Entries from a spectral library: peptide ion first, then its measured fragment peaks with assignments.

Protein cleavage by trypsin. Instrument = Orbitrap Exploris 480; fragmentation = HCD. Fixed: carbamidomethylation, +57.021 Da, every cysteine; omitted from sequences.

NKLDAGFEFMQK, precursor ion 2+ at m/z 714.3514
101.071	13	imm(Q)
104.053	14	imm(M)
110.071	36	?
120.081	17	imm(F)
129.102	87	y1-H2O
130.065	9	?
130.086	13	y1-NH3
136.075	100	?
143.118	18	?
147.113	27	y1
159.091	9	?
169.133	9	?
171.113	9	?
175.118	12	?
184.107	13	?
198.124	11	?
209.091	32	?
223.108	19	?
226.118	48	b2-NH3
233.131	38	?
243.145	39	b2
251.102	15	?
257.161	9	y2-H2O
258.145	11	y2-NH3
261.126	14	?
275.171	14	y2
293.113	11	?
318.148	9	?
338.219	16	b3-H2O
339.201	9	b3-NH3
356.231	25	b3
357.253	17	?
406.213	13	y3
471.257	11	b4
553.279	15	y4
641.299	10	b11++
646.311	11	?
657.333	18	y11++
657.827	9	?
662.322	16	?
673.349	9	?
682.334	14	?
683.373	47	?
684.375	50	?
697.319	10	?
705.362	9	?
705.842	28	precursor-NH3++
759.399	15	?
783.444	12	?
858.465	11	?
883.487	14	?
884.491	25	?
886.412	26	y7
957.451	30	y8
968.465	11	?
995.517	9	?
1013.534	15	?
1022.481	10	?
1039.487	15	?
1072.474	71	y9
1153.535	10	b10
1167.550	33	y10-H2O
1176.594	12	?
1185.559	77	y10
Posterior probability: 99%